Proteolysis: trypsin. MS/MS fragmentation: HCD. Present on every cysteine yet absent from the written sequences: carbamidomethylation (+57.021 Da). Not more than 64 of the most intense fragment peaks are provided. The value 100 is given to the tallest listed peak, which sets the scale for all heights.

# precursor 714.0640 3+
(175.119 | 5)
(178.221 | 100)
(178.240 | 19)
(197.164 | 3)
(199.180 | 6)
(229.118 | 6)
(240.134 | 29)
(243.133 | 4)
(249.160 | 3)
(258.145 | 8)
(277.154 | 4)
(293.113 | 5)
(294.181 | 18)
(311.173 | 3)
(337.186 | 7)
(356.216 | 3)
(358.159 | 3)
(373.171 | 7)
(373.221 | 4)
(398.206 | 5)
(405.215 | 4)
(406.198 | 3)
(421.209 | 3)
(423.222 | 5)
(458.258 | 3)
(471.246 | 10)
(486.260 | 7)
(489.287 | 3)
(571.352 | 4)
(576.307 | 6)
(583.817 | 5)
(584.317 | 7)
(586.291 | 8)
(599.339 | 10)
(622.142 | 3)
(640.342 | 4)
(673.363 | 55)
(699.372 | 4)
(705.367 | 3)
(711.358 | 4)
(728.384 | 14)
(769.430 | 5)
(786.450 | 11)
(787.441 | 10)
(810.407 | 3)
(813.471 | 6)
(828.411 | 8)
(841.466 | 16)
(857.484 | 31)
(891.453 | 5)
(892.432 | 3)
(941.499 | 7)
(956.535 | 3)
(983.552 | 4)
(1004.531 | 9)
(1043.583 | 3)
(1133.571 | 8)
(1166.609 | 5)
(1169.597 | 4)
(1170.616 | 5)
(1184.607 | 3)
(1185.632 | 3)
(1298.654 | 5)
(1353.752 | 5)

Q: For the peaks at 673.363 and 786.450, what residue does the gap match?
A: A residue mass of 113.084, that of leucine or isoleucine (L/I), matches the observed gap of 113.087.

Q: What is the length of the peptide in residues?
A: Residues: 20.

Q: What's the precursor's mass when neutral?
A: Computed: 2139.170 Da. Method: (m/z − 1.00728) × 3.

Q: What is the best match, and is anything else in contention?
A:
- LDSPFKVPVNSVAIPSNVTR (confidence 99%)

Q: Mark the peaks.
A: 175.119: y1, 229.118: b2, 240.134: int. SVA-18, 258.145: int. SVA, 311.173: int. PVN, 337.186: y6^2, 373.221: int. PFK, 398.206: int. PVNS, 489.287: y4, 576.307: y5, 583.817: b11-18^2, 584.317: b11-17^2, 673.363: y6, 769.430: b7-18, 786.450: y7, 787.441: b7, 857.484: y8, 956.535: y9, 983.552: b9, 1043.583: y10, 1166.609: b11-18, 1353.752: y13

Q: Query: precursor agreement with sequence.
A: Theory gives m/z 714.0635; the error is then +0.6 ppm.

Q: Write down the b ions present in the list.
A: b2, b7 and b9.

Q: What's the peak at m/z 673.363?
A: You are looking at y6 at m/z 673.363, which corresponds to the last 6 residues (PSNVTR), charge 1+.